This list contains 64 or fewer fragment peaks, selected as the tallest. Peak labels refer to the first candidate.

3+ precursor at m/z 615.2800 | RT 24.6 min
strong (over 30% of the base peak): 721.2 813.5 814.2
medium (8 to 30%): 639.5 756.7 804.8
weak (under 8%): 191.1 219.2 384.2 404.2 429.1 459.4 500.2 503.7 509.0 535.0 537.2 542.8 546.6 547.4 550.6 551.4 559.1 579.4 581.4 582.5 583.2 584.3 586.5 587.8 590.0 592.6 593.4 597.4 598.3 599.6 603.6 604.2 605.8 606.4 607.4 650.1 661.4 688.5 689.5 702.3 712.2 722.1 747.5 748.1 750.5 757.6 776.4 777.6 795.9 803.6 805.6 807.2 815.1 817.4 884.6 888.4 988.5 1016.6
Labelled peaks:
- 191.1: a2
- 219.2: b2
- 404.2: b4
- 542.8: y15^3
- 582.5: y11^2
- 586.5: y16^3
- 592.6: b11^2
- 639.5: y12^2
- 650.1: b12^2
- 721.2: y13^2
- 756.7: y14^2
- 776.4: y7
- 777.6: y7 M+1
- 804.8: y15-H2O^2 or y15-NH3^2
- 807.2: b15^2
- 813.5: y15^2
Best hit: SMNAYNASTKDDSNIGR
Probability: 99%
Mods: none
Theoretical neutral mass: 1842.8166 Da
Intensity explained: 55%

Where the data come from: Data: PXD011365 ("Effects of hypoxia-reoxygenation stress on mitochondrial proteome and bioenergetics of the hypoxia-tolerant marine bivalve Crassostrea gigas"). Source species: Magallana gigas. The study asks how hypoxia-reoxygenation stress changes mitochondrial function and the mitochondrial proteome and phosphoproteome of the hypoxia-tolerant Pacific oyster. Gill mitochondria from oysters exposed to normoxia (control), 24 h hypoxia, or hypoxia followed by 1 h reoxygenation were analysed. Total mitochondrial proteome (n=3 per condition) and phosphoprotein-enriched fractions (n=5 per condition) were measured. The proteins underwent trypsin digestion. Fragmentation | CID. The fragment scans are low resolution (about ±0.5 m/z).